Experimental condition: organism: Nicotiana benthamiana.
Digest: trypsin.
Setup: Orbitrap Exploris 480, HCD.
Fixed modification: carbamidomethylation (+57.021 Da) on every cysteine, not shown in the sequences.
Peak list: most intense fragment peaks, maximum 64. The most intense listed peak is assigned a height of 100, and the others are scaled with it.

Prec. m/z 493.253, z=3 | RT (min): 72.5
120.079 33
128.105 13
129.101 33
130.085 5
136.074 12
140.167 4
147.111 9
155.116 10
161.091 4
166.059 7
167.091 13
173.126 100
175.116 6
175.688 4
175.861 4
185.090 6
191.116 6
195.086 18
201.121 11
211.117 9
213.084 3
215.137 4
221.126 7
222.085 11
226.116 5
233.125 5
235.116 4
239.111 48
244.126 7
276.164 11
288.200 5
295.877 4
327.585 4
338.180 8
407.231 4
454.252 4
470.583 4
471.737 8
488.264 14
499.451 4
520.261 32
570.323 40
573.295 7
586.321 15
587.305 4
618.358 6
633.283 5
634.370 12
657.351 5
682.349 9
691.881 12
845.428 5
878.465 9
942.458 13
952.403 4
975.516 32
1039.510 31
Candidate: TVTHPPYFQM[Oxidation]IK - high
PTMs: oxidation on M10
Calculated mass: 1476.7435 Da
Matched intensity: 51%
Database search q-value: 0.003
Neutral mass: 1476.737 Da
Matched peaks:
m/z 120.079: imm. F
m/z 129.101: y(1)-H2O
m/z 130.085: y(1)-NH3
m/z 136.074: imm. Y
m/z 147.111: y(1)
m/z 173.126: a(2)
m/z 201.121: b(2)
m/z 338.180: int. VTH
m/z 407.231: y(3)
m/z 471.737: y(7)^2
m/z 488.264: y(8)-CH4SO^2
m/z 520.261: y(8)^2
m/z 682.349: y(5)
m/z 878.465: y(7)-CH4SO
m/z 942.458: y(7)
m/z 975.516: y(8)-CH4SO
m/z 1039.510: y(8)